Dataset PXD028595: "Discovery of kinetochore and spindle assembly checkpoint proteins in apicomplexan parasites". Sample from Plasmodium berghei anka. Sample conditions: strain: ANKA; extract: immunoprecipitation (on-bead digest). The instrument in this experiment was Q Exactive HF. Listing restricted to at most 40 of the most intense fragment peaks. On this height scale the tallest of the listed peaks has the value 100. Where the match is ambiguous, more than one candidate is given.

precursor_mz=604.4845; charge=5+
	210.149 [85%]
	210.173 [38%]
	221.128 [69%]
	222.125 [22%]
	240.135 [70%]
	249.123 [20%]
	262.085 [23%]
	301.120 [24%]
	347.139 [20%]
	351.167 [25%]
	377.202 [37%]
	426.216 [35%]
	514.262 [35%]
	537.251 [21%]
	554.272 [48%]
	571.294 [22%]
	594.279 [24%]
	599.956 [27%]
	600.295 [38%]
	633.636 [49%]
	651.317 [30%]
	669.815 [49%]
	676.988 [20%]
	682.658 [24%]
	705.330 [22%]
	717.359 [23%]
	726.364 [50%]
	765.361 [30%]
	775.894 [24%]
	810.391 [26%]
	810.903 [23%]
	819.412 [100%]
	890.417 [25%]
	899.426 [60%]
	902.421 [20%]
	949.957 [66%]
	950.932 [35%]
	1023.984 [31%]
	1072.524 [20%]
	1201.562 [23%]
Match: EKWQQGN[Deamidated]TFTC[Carbamidomethyl]SVLHEGLHNHHTEK - 50%; alternatively EKWQQ[Deamidated]GNTFTC[Carbamidomethyl]SVLHEGLHNHHTEK - 45%
Positional isomers that this scan does not fully resolve.
Precursor neutral mass: 3017.386 Da
Interpreted peaks (top candidate):
	210.149 [85%] <n/a>
	210.173 [38%] <n/a>
	221.128 [69%] <n/a>
	222.125 [22%] <n/a>
	240.135 [70%] <b2-18>
	249.123 [20%] <y4-17^2>
	262.085 [23%] <int(TC[Carbamidomethyl])>
	301.120 [24%] <n/a>
	347.139 [20%] <int(C[Carbamidomethyl]SV)>
	351.167 [25%] <n/a>
	377.202 [37%] <y3>
	426.216 [35%] <b3-18>
	514.262 [35%] <y4>
	537.251 [21%] <n/a>
	554.272 [48%] <b4-18>
	571.294 [22%] <int(KWQQ)>
	594.279 [24%] <n/a>
	599.956 [27%] <y15^3>
	600.295 [38%] <y15^3 M+1>
	633.636 [49%] <y16^3>
	651.317 [30%] <y5>
	669.815 [49%] <y11^2>
	676.988 [20%] <n/a>
	682.658 [24%] <y17^3>
	705.330 [22%] <n/a>
	717.359 [23%] <y12-18^2>
	726.364 [50%] <y12^2>
	765.361 [30%] <y6>
	775.894 [24%] <y13^2>
	810.391 [26%] <n/a>
	810.903 [23%] <y14-17^2>
	819.412 [100%] <y14^2>
	890.417 [25%] <y15-18^2>
	899.426 [60%] <y15^2>
	902.421 [20%] <y7>
	949.957 [66%] <y16^2>
	950.932 [35%] <n/a>
	1023.984 [31%] <n/a>
	1072.524 [20%] <y9>
	1201.562 [23%] <y10>